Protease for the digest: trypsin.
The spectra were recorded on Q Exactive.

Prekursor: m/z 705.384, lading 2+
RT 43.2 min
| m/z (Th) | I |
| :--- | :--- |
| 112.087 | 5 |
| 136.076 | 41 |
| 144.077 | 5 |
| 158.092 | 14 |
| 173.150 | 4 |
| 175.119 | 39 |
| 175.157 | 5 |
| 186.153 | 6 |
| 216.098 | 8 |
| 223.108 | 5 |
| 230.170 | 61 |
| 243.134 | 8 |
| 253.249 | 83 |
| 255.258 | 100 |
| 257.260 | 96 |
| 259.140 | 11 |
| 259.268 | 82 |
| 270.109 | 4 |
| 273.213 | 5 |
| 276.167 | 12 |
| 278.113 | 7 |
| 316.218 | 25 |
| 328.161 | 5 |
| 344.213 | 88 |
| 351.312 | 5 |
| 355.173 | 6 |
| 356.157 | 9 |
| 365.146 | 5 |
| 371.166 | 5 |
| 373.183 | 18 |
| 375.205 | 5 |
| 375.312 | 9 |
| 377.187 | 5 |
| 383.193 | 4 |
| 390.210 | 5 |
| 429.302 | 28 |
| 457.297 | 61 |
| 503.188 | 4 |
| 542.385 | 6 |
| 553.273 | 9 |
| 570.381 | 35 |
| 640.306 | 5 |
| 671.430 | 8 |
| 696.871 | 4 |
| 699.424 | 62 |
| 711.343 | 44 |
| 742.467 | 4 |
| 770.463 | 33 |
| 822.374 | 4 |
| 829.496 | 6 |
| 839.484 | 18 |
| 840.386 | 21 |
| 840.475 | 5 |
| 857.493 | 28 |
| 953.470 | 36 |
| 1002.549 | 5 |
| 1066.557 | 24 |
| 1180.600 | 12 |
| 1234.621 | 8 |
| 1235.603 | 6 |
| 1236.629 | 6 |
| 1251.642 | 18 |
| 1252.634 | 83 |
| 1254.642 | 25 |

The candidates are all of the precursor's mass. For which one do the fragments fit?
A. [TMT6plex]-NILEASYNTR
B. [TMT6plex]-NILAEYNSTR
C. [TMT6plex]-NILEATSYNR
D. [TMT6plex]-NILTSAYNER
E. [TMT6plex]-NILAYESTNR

A, peptide [TMT6plex]-NILEASYNTR.

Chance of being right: 99%
Peak identities: 112.087 (immonium R-NH3) | 136.076 (immonium Y) | 158.092 (y1-NH3) | 175.119 (y1) | 216.098 (internal NT) | 230.170 (whole tag) | 243.134 (internal LE) | 259.140 (y2-NH3) | 276.167 (y2) | 278.113 (internal YN) | 316.218 (a1) | 344.213 (b1) | 365.146 (internal SYN) | 373.183 (y3-NH3) | 390.210 (y3) | 429.302 (a2) | 457.297 (b2) | 542.385 (a3) | 553.273 (y4) | 570.381 (b3) | 640.306 (y5) | 671.430 (a4) | 696.871 (precursor-NH3 2+) | 699.424 (b4) | 711.343 (y6) | 742.467 (a5) | 770.463 (b5) | 822.374 (y7-H2O) | 829.496 (a6) | 839.484 (b6-H2O) | 840.386 (y7) | 840.475 (b6-NH3) | 857.493 (b6) | 953.470 (y8) | 1002.549 (b7-H2O) | 1066.557 (y9)